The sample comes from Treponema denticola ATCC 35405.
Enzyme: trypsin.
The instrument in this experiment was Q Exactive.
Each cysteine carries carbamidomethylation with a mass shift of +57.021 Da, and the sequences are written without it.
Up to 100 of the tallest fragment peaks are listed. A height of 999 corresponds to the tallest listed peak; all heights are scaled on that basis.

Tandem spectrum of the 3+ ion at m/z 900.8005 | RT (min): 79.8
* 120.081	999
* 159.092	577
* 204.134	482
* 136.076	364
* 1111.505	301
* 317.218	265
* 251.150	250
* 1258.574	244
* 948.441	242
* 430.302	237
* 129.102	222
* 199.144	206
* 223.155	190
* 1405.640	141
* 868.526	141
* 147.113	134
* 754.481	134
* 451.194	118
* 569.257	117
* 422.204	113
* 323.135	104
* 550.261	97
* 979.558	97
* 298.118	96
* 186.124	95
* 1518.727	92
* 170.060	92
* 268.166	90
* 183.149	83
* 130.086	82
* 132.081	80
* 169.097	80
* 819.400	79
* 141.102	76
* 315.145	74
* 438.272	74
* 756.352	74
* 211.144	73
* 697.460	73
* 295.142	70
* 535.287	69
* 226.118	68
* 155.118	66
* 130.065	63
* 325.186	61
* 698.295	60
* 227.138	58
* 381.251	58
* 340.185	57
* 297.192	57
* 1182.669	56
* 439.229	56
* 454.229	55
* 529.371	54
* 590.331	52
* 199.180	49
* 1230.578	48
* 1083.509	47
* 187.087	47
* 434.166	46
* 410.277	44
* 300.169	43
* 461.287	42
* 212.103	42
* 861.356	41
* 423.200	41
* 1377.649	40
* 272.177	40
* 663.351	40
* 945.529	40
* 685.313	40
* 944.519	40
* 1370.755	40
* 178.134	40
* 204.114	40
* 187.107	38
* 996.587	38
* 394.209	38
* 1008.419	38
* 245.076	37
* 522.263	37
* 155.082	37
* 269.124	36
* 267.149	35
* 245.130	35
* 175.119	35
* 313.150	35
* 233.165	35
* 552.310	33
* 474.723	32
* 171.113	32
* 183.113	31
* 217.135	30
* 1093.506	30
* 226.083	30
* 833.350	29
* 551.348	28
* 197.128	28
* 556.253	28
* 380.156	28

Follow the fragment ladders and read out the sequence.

The precursor ion at m/z 900.8005 carries charge 3+, so its neutral mass is 2699.380 Da.

The y ladder begins at 19.018 (water plus a proton) and is read from the C-terminus:
y1 147.113: +128.095 = K
y2 204.134: +57.021 = G
y3 317.218: +113.084 = L/I
y4 430.302: +113.084 = L/I
y5 529.371: +99.069 = V
y7 697.460: +168.089 = a gap that may be A + P (this step gives no order)
y8 754.481: +57.021 = G
y9 868.526: +114.045 = N
y10 996.587: +128.061 = Q
y11 1182.669: +186.082 = W
MH+ exceeds the last y ion by 1517.72, corresponding to unidentified residues

Reading the b ions from the N-terminus, with a proton (1.007) as the start:
b2 251.150: +250.143 = a gap that may be H + L/I (this step gives no order)
b4 461.287: +210.137 = a gap that may be L/I + P (this step gives no order)
b5 590.331: +129.044 = E
b7 819.400: +229.069 = a gap that may be D + N (this step gives no order)
b8 948.441: +129.041 = E
b9 1111.505: +163.064 = Y
b10 1258.574: +147.069 = F
b11 1405.640: +147.066 = F
b12 1518.727: +113.087 = L/I

The steps fix {250.143}{210.137}E{229.069}EYFFLWQNG{168.089}VLLGK, where a mass stands for residues that they leave open. L is written for L/I.

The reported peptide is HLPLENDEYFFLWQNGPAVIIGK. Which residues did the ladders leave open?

Gap 250.143 -> HL (250.143)
Gap 210.137 -> PL (210.137)
Gap 229.069 -> ND (229.070)
Gap 168.089 -> PA (168.090)
The whole peptide comes to 2699.375 Da, against 2699.380 measured.

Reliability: high
Matched peaks: imm F 120.081, imm W 159.092, y2 204.134, imm Y 136.076, b9 1111.505, y3 317.218, b2 251.150, b10 1258.574, b8 948.441, y4 430.302, y1-H2O 129.102, a2 223.155, b11 1405.640, y9 868.526, y1 147.113, y8 754.481, int. PLEND 569.257, y10-NH3 979.558, y2-H2O 186.124, b12 1518.727, int. PAV 268.166, int. LP-CO 183.149, y1-NH3 130.086, int. PA 169.097, b7 819.400, int. PA-CO 141.102, int. WQ 315.145, int. LP 211.144, y7 697.460, int. FF 295.142, int. GPA 226.118, int. GPAV 325.186, int. PLENDE 698.295, int. PAVI 381.251, int. PLE 340.185, y11 1182.669, int. PLEN 454.229, y5 529.371, b5 590.331, a10 1230.578, a9 1083.509, int. LW 300.169, b4 461.287, a11 1377.649, int. LW-CO 272.177, y2-NH3 187.107, y10 996.587, int. DE 245.076, int. GP 155.082, int. NGP 269.124, int. FF-CO 267.149, b8^2 474.723, int. AV 171.113, b9^2 556.253